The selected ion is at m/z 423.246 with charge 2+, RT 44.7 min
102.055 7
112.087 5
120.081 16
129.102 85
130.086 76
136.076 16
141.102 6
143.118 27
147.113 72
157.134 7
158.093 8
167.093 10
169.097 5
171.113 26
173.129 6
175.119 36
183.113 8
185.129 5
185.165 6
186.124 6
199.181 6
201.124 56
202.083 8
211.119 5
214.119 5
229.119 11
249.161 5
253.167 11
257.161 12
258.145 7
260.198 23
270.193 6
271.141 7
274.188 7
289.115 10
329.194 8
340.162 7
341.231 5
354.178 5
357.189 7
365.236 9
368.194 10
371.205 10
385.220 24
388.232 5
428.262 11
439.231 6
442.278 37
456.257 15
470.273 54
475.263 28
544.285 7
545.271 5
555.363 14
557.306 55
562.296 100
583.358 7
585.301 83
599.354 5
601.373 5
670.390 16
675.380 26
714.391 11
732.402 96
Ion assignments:
- 562.296: y5
- 732.402: y7
- 175.119: y1
- 475.263: y4
- 143.118: a2
- 675.380: y6
- 171.113: b2
- 257.161: y2-NH3
- 714.391: y7-H2O
- 289.115: SSN internal
- 371.205: y3-NH3
- 158.093: y1-NH3
- 258.145: GLS internal
- 544.285: y5-H2O
- 274.188: y2
- 388.232: y3
- 112.087: immonium R-NH3
- 545.271: y5-NH3
Candidate: LGLSSNVR
Probability correct: 0.99
PTMs: none; Chemical formula: C35H64N12O12; Calculated monoisotopic mass: 844.4767 Da; Matched intensity: 33%; Cleavages seen: 7 of 7; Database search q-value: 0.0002; Observed mass: 844.477 Da; Order not shown by the fragments: none

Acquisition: The sample analysed here came from Fusobacterium nucleatum subsp. nucleatum ATCC 23726. The sample: strain: ATCC 23726; material: cells; genome: NZ_CP028109.1. The peptides result from digestion with trypsin. Which instrument and fragmentation? Orbitrap Fusion and HCD.